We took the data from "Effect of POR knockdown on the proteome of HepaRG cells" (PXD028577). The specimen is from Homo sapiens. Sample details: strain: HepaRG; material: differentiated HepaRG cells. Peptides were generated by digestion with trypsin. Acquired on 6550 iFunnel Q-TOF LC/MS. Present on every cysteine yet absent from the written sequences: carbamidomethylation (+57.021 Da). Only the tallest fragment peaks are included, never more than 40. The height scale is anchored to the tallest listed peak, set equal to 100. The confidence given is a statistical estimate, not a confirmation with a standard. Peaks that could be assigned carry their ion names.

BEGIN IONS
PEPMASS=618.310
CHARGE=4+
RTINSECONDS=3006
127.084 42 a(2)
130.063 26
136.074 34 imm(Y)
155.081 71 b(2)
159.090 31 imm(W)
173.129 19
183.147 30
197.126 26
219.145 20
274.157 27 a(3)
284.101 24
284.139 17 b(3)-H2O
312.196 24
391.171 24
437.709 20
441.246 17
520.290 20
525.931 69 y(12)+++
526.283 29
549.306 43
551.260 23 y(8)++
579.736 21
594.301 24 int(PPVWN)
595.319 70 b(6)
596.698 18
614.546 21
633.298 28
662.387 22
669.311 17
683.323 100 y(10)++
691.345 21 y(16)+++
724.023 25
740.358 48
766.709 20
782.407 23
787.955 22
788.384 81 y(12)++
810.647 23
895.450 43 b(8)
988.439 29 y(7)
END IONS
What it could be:
- GPFPPVWNPITYLDHNNFWR, fairly high
Backbone bonds with an ion: 7 of 19 | Stretches of unproven order: G1-P2, F3-P4, P5-V6, W7-N8, P9-I10, T11-Y12, D14-R20